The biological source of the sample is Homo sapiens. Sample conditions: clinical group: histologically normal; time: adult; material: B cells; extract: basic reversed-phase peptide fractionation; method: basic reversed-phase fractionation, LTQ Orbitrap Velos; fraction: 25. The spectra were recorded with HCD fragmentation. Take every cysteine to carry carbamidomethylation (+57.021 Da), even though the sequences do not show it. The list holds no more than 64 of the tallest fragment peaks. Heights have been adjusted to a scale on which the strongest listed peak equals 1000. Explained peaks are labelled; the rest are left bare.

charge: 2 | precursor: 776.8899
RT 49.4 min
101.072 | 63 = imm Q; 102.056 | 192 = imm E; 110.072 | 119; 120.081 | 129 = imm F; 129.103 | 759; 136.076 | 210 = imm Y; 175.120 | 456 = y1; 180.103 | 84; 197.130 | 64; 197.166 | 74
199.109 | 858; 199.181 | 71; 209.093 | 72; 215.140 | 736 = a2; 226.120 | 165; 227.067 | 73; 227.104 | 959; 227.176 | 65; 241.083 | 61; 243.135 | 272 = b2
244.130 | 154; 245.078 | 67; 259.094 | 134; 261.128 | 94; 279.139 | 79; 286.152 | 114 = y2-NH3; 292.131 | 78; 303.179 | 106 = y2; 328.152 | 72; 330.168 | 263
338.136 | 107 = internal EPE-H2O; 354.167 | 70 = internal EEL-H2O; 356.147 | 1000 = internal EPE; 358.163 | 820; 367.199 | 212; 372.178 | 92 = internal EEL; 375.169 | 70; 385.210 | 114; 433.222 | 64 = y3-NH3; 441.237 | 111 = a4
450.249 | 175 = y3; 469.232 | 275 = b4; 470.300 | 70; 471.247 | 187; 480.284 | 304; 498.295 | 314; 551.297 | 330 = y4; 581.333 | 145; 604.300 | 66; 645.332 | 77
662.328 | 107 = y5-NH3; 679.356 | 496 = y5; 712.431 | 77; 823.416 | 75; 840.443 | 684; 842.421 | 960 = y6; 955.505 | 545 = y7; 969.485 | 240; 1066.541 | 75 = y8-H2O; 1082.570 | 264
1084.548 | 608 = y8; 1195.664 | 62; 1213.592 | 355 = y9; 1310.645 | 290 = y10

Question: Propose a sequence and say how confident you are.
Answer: LEPEELYQTFQR (almost certain, 99%)